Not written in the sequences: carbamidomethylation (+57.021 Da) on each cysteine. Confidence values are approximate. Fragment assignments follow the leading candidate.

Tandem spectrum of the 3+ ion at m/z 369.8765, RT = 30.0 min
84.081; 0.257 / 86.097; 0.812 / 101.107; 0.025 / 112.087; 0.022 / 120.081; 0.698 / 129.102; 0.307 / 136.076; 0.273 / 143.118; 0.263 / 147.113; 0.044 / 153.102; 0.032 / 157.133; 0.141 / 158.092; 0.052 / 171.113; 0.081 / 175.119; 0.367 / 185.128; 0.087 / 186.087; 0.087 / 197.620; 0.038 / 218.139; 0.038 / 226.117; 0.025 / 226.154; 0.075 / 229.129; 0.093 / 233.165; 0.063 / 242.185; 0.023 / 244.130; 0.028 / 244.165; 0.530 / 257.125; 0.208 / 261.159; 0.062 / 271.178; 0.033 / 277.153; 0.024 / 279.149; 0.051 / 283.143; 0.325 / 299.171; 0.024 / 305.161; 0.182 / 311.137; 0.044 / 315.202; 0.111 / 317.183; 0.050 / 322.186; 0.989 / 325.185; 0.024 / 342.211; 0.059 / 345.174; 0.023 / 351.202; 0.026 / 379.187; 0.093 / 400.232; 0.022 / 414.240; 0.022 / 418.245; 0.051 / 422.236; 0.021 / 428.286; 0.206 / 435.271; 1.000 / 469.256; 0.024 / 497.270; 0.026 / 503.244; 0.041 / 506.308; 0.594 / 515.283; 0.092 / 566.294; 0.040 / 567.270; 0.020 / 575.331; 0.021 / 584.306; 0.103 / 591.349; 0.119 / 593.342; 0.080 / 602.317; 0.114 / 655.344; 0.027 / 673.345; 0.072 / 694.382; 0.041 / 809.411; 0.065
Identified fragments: 84.081 imm K-NH3; 86.097 imm L/I; 101.107 imm K; 112.087 imm R-NH3; 120.081 imm F; 143.118 a2; 153.102 b2-H2O; 157.133 AL-CO internal; 158.092 y1-NH3; 171.113 b2; 175.119 y1; 185.128 AL internal; 218.139 y3 2+; 233.165 LF-CO internal; 242.185 LK internal; 244.130 KD internal; 261.159 LF internal; 305.161 y2-NH3; 322.186 y2; 345.174 KDT internal; 414.240 b4; 418.245 y3-NH3; 435.271 y3; 469.256 y8 2+; 497.270 b5-H2O; 506.308 y4; 515.283 b5; 575.331 y5-H2O; 584.306 b6-H2O; 593.342 y5; 602.317 b6; 655.344 b7-H2O; 673.345 b7; 694.382 y6; 809.411 y7
Peptide candidates:
1) GLKDTSALFR: 99%
PTMs: none; Molecular formula: C49H82N14O15; Precursor error: -0.7 ppm; Explained intensity: 69%; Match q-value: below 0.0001; Order not fixed by the main ion series: G1-L2

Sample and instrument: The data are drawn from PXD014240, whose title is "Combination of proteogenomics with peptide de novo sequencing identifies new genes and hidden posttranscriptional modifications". The specimen is from Sordaria macrospora. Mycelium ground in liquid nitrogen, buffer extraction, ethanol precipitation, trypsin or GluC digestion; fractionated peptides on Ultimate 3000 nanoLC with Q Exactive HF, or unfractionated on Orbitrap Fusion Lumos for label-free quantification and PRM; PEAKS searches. The sample: strain: R19027 (wild type); genotype: wild type; genome: PRJNA391581; material: mycelium; time: 7 days; medium: BMM liquid medium; method: trypsin digestion, pH 8. Proteins were digested with trypsin.